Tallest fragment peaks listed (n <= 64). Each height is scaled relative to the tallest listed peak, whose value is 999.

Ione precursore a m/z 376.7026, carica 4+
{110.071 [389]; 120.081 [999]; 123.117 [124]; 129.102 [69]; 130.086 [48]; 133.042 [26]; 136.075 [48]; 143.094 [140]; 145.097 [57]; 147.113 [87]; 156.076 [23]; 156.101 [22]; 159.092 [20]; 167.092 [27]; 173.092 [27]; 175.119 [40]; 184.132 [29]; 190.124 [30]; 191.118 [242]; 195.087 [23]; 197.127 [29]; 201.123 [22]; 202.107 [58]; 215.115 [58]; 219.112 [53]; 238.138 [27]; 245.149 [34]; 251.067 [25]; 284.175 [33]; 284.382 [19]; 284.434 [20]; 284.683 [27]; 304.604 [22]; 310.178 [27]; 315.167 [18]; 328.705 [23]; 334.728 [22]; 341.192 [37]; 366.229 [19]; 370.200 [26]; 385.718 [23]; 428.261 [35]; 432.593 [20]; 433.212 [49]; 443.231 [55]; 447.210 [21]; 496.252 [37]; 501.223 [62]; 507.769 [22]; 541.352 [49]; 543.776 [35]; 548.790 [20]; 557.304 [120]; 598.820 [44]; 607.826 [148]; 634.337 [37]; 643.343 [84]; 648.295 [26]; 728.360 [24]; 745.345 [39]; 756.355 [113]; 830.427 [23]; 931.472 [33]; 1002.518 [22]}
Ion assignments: immonium H = 110.071; immonium F = 120.081; y1-H2O = 129.102; y1-NH3 = 130.086; immonium C(cam) = 133.042; int AT-CO = 145.097; y1 = 147.113; int GH-CO = 167.092; int AT = 173.092; a2 = 191.118; int GH = 195.087; int TV = 201.123; b2 = 219.112; y2 = 284.175; y3 = 341.192; int ATVR = 428.261; y4 = 501.223; y8(2+) = 507.769; y9-NH3(2+) = 548.790; y9(2+) = 557.304; y10-H2O(2+) = 598.820; y10(2+) = 607.826; y11-H2O(2+) = 634.337; y11(2+) = 643.343; y5 = 648.295; y6 = 745.345
Assignment: AFATVRLPFC(cam)GHK
Confidence: almost certain
Alternatives: -
PTMs: carbamidomethylation on C10; Intensity explained: 66%; Bonds covered: 10 of 12; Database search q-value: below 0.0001

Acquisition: Species listed for the study: Homo sapiens and Mus musculus. The sample: strain: C57BL/6; material: cerebellum; genotype: Sacs knockout; extract: whole tissue lysate (8 M urea); method: Orbitrap Exploris 480. The sample was digested using trypsin. Precursors were fragmented using HCD.